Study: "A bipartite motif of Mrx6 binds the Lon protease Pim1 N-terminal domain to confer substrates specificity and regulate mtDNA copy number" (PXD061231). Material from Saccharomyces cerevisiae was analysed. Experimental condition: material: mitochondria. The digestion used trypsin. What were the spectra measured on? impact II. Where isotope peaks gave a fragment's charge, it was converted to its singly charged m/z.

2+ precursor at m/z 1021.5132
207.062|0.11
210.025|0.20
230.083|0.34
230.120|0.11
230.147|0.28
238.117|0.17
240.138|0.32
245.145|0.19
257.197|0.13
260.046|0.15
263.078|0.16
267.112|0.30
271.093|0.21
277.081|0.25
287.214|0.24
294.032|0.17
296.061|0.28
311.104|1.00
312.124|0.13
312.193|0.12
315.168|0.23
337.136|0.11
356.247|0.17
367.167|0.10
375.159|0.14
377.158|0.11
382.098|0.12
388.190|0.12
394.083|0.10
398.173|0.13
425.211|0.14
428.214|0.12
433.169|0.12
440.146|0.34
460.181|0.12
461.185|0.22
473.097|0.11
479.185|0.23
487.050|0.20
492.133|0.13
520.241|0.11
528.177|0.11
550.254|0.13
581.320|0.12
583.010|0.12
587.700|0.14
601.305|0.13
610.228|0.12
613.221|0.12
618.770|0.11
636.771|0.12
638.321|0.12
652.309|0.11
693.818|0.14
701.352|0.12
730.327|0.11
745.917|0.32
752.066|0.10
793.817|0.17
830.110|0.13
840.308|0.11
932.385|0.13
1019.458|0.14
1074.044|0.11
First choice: YM[Oxidation]EIPGTTQEDAAFLLVK
Posterior probability: 60%
Marked peaks: 311.104 -> b2 +YM[Oxidation], 440.146 -> b3 +E, 1019.458 -> b9-H2O